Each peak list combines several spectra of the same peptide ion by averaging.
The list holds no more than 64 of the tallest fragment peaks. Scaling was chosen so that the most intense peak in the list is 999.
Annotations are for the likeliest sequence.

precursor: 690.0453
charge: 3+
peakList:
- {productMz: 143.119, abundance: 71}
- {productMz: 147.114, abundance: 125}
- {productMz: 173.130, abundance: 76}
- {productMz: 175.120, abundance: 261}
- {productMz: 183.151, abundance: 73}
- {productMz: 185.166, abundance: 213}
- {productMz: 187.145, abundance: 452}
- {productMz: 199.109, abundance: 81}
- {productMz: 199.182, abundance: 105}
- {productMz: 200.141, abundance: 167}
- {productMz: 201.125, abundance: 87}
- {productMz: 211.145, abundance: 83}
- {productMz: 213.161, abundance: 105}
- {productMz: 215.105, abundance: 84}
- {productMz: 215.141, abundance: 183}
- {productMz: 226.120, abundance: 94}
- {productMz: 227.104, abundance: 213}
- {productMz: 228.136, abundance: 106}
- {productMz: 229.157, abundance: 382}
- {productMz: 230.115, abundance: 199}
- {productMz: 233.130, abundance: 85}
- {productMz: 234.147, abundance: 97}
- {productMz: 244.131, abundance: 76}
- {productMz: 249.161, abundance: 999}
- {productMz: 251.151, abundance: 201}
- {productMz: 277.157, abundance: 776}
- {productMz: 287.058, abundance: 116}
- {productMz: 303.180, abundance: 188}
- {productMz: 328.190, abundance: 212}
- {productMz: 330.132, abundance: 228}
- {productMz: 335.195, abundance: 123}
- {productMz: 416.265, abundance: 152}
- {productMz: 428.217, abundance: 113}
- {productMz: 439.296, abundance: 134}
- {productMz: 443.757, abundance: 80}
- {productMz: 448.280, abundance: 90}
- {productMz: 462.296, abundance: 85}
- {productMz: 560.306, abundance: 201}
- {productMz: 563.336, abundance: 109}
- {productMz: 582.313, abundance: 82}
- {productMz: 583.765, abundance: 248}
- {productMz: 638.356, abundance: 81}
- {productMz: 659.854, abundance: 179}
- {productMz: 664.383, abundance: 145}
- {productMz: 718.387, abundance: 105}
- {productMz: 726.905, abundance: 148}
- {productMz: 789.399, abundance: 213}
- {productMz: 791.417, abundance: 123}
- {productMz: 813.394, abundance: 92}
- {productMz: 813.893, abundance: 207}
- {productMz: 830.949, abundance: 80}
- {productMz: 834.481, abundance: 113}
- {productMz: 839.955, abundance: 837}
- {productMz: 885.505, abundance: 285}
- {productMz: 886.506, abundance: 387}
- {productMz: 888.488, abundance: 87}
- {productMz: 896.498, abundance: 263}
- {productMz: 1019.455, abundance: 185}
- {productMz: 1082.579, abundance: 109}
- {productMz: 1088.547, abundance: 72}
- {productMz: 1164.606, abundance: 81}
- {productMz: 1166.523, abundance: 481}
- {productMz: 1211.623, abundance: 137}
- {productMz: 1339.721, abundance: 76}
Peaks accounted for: y1 +K 147.11; y2 +S 234.15; y3 +T 335.20; y4 +L 448.28; y9 1082.58; y10 +E 1211.62; y11 +K 1339.72; y12++ +L 726.91; y14++ +PE 839.96; y14+++ 560.31; y15++ +I 896.50; b2 +YI 277.16; y12-NH3++ 718.39; y14-H2O++ 830.95; a2 249.16
Shortlist:
1. YIIPELKEYEDKVLTSK: 0.99
Modifications: none | Calculated monoisotopic mass: 2067.1140 Da | Matched intensity: 35% | Backbone bonds with an ion: 10 of 16 | Order taken from the database: Y1-I2, P4-E5, Y9-V13

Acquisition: The sample was sourced from Escherichia coli. Method used for fragmentation: HCD.